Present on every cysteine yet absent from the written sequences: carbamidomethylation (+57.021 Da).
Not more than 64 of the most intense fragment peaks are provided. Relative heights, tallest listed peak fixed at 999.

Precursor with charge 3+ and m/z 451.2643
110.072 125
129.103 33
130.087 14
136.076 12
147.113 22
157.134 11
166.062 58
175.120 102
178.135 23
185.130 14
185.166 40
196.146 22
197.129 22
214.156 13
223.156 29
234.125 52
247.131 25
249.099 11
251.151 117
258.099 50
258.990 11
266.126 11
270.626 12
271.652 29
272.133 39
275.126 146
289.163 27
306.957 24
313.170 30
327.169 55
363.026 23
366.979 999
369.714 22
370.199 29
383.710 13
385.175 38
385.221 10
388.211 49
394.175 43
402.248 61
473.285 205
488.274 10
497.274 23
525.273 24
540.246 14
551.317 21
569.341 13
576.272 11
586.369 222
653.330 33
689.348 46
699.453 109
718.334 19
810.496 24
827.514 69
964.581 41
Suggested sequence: IHHHQILAINR
How sure: almost certain
Modified residues: none; Molecular formula: C60H98N22O14; Monoisotopic mass: 1350.7633 Da; Share of listed intensity explained: 49%; Protein match: S1 RNA-binding domain-containing protein 1 (SRBD1, Q8N5C6); Residues: 431-441; Protein's organism: Homo sapiens; Neutral mass: 1350.771 Da; Residues whose order the peaks leave open: I1-H2
What each peak is: [(110.072, "immonium H"), (157.134, "internal-LA-CO"), (175.120, "y1"), (185.130, "internal-LA"), (223.156, "a2"), (247.131, "internal-HH-CO"), (251.151, "b2"), (266.126, "internal-HQ"), (272.133, "y2-NH3"), (275.126, "internal-HH"), (289.163, "y2"), (327.169, "b5++"), (370.199, "b3-H2O"), (383.710, "b6++"), (385.221, "y3-NH3"), (388.211, "b3"), (402.248, "y3"), (473.285, "y4"), (497.274, "a4"), (525.273, "b4"), (540.246, "internal-HHHQ"), (551.317, "y9++"), (569.341, "y5-NH3"), (586.369, "y5"), (653.330, "b5"), (699.453, "y6"), (827.514, "y7"), (964.581, "y8")]

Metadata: organism=Homo sapiens. Fragment ions were generated by HCD.